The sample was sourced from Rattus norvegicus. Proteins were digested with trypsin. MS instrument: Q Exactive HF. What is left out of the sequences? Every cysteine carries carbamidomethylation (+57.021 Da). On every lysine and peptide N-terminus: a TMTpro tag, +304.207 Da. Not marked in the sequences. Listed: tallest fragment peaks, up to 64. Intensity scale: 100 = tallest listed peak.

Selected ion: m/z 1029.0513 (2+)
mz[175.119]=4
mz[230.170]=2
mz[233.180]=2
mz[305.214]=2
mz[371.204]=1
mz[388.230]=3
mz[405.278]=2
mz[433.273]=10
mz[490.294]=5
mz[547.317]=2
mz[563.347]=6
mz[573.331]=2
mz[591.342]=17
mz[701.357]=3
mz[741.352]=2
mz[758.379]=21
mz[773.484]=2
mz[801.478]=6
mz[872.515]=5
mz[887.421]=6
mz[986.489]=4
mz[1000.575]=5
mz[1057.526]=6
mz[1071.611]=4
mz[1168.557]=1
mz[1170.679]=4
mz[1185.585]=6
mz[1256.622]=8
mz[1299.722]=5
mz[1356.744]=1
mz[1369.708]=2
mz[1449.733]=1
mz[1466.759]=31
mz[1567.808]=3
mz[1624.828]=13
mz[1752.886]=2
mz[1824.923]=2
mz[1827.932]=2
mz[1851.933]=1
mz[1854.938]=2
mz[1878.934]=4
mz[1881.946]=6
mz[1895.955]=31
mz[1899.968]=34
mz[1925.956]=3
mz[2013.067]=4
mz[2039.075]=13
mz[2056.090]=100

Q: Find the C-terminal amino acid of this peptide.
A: R, that is, arginine.

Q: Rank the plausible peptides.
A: QGTPLAQAVEGPSENVR, probability 99%

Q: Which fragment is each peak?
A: 175.119 -> y1 | 388.230 -> y3 | 701.357 -> y6 | 758.379 -> y7 | 887.421 -> y8 | 986.489 -> y9 | 1057.526 -> y10 | 1185.585 -> y11 | 1256.622 -> y12 | 1369.708 -> y13 | 1466.759 -> y14 | 1567.808 -> y15 | 1624.828 -> y16 | 433.273 -> b1 | 490.294 -> b2 | 591.342 -> b3 | 801.478 -> b5 | 872.515 -> b6 | 1000.575 -> b7 | 1071.611 -> b8 | 1170.679 -> b9 | 1299.722 -> b10 | 1356.744 -> b11 | 371.204 -> y3-NH3 | 741.352 -> y7-NH3 | 1168.557 -> y11-NH3 | 1449.733 -> y14-NH3 | 573.331 -> b3-H2O | 405.278 -> a1 | 563.347 -> a3 | 773.484 -> a5 | 305.214 -> cleaved tag

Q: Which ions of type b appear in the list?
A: b1, b2, b3, b5, b6, b7, b8, b9, b10 and b11.